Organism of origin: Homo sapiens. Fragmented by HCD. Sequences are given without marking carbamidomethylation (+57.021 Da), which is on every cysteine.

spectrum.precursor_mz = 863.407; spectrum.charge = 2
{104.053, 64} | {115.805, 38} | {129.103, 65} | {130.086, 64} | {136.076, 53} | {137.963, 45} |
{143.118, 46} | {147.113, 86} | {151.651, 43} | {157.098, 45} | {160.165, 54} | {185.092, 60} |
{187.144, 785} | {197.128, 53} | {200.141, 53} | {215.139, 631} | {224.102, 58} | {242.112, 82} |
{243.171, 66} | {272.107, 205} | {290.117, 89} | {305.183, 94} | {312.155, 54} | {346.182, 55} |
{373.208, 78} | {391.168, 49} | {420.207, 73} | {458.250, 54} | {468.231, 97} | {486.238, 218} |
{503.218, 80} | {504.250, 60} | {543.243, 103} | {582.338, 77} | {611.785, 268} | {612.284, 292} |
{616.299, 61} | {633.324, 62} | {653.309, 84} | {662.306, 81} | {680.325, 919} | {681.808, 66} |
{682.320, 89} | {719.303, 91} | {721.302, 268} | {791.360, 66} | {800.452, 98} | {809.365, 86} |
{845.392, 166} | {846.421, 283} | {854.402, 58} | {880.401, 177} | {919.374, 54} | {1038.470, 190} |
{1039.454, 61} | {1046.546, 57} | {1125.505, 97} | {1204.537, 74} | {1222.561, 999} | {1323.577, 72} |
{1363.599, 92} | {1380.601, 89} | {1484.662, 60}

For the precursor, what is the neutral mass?
The neutral mass is 1724.799 Da, from (m/z − 1.00728) × 2.

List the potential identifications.
TLMGTPSGTAEPYDGTK
ID confidence: 0.99

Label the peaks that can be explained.
y12 at 1222.561, y6 at 680.325, a2 at 187.144, b2 at 215.139, y12²⁺ M+1 at 612.284, y12²⁺ at 611.785, b5-H2O at 486.238, int. MGT-H2O at 272.107, y10 at 1038.470, y8 at 880.401, int. PSGTAE at 543.243, y11 at 1125.505, y3 at 305.183, y14-NH3 at 1363.599, y14 at 1380.601, int. MGT at 290.117, y7 at 809.365, y1 at 147.113, y13-H2O²⁺ at 653.309, int. PSG at 242.112, y13²⁺ at 662.306, y12-H2O at 1204.537, y4 at 420.207, y7-H2O at 791.360, y14-H2O²⁺ at 681.808, y1-H2O at 129.103, imm M at 104.053, y1-NH3 at 130.086, int. PS at 185.092, b5 at 504.250, precursor-H2O²⁺ at 854.402, int. PSG-H2O at 224.102, b3 at 346.182, imm Y at 136.076, b2-H2O at 197.128, int. PS-CO at 157.098